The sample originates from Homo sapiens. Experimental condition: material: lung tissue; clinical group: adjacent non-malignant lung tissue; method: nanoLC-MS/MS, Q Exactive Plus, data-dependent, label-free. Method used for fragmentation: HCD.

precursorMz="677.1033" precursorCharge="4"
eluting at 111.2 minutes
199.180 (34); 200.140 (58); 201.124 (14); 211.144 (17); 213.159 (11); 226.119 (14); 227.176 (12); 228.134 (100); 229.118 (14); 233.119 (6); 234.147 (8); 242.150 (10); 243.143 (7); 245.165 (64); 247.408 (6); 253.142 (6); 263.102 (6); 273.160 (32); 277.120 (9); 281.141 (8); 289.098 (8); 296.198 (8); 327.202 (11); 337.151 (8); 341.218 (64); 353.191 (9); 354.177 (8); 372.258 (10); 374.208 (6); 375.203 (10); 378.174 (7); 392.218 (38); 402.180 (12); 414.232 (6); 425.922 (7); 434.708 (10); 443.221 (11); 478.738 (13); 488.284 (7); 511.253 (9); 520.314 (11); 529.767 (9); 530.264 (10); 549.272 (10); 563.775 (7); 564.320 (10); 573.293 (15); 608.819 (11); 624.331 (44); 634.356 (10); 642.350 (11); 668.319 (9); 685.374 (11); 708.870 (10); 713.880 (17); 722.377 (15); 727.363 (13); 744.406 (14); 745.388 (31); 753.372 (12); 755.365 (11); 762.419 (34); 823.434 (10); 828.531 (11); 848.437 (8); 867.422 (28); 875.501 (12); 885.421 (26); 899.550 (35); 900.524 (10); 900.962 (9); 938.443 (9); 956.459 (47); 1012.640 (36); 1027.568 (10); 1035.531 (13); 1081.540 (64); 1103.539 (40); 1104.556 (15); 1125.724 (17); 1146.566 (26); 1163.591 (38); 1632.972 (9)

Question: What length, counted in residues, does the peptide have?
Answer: 23 residues in total.

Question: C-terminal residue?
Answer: Y, that is, tyrosine.

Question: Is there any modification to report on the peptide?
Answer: Yes. What should be reported: carbamidomethylation on C16.

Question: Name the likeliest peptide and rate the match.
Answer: EVKGDLENAFLNLVQC(+57.02)IQNKPLY (99%)

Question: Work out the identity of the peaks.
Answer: 201.124: a2, 229.118: b2, 327.202: internal-NLV, 341.218: internal-LNL, 374.208: y3-H2O, 375.203: internal-FLN, 392.218: y3, 402.180: internal-QC(+57.02)I, 414.232: b4, 434.708: b8-NH3(2+), 443.221: b8(2+), 478.738: b9(2+), 488.284: internal-FLNL, 511.253: b5-H2O, 520.314: y4, 608.819: b11(2+), 624.331: b6-H2O, 634.356: y5, 642.350: b6, 722.377: b13(2+), 745.388: y12(2+), 753.372: b7-H2O, 762.419: y6, 867.422: b8-H2O, 875.501: y7, 956.459: b9, 1035.531: y8, 1103.539: b10, 1163.591: y9

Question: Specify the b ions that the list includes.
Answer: b2, b4, b6, b8, b9, b10, b11 and b13.

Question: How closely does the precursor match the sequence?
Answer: Calculated m/z 677.1046 implies an error of -2.0 ppm.